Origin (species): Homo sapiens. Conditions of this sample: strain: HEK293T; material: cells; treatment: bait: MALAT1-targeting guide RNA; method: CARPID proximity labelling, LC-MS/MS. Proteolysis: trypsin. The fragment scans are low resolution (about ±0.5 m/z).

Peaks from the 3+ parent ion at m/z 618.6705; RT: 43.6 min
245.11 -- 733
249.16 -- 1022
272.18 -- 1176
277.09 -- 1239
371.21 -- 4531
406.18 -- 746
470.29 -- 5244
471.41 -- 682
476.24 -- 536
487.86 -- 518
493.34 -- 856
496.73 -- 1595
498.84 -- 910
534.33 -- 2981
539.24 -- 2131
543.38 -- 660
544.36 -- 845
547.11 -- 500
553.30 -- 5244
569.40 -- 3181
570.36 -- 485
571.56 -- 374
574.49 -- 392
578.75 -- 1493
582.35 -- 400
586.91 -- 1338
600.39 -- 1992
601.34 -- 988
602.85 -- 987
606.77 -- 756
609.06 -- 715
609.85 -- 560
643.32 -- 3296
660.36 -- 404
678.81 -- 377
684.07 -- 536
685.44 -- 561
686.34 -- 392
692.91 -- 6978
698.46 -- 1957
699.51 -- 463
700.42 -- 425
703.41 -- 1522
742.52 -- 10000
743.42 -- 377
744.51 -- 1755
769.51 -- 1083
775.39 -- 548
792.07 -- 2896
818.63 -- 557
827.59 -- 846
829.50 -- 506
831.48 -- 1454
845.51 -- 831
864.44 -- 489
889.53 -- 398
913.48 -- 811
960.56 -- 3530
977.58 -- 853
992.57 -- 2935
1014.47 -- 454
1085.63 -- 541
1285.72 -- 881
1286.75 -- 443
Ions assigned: y2 +PR (272.18) | y3 +V (371.21) | y4 +V (470.29) | y5 +V (569.40) | y6 +E (698.46) | y7 +A (769.51) | y15 2+ (827.59) | b6 (685.44) | b8 +N(deam)L (913.48) | b9 +T (1014.47) | b10 +A (1085.63) | b10 2+ (543.38) | b11 2+ +A (578.75) | b12 +E (1285.72) | b12 2+ (643.32) | b13 2+ +V (692.91) | b14 2+ +V (742.52) | b15 2+ +V (792.07) | y15-H2O 2+ (818.63) | b5-H2O (539.24) | b9-H2O 2+ (498.84) | b10-H2O 2+ (534.33) | b16-H2O 2+ (831.48) | y5 iso1 (570.36) | y6 iso1 (699.51) | b12 iso1 (1286.75)
Candidate: TVNELQN(deam)LTAAEVVVPR - tentative; TVNELQ(deam)NLTAAEVVVPR - tentative
Protein match: Insulin-like growth factor 2 mRNA-binding protein 1 (IGF2BP1, Q9NZI8); Residues: 509-525